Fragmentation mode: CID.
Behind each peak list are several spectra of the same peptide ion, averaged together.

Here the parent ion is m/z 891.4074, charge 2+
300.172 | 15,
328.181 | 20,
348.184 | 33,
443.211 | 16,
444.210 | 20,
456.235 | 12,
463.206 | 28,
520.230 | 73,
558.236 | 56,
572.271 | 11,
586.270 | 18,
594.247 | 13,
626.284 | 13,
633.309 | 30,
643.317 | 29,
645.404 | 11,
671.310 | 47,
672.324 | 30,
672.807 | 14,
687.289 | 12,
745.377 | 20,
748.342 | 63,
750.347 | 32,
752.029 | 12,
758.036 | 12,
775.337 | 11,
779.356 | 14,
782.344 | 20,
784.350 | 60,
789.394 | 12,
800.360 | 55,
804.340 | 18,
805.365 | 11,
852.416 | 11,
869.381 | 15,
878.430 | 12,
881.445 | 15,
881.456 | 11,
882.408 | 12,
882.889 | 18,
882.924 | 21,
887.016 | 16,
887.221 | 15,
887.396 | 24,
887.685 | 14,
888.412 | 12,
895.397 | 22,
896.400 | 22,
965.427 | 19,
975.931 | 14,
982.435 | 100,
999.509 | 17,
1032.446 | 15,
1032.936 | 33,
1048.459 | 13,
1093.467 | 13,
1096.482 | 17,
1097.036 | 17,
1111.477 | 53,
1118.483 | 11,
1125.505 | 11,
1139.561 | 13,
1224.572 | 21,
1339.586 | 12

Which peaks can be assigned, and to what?
348.184 y4, 463.206 y5, 520.230 y6, 633.309 y7, 748.342 y8, 895.397 y9, 982.435 y10, 1111.477 y11, 1224.572 y12, 1339.586 y13, 784.350 y15 2+, 328.181 b3, 443.211 b4, 558.236 b5, 671.310 b6, 800.360 b7, 887.396 b8, 965.427 y10-NH3, 1093.467 y11-H2O, 775.337 y15-H2O 2+, 782.344 b7-H2O, 869.381 b8-H2O, 643.317 a6, 882.408 prec-H2O 2+, 882.889 prec-NH3 2+, 672.324 b6 M+1, 882.924 prec-H2O 2+ M+1, 888.412 b8 M+1, 896.400 y9 M+1

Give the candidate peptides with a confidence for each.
{"DVLDDLESFDLGN(deam)GGSK": 0.99}

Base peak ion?
m/z 982.435 represents y10, namely the last 10 residues (SFDLGNGGSK), charge 1+.

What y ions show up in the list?
y4, y5, y6, y7, y8, y9, y10, y11, y12, y13 and y15.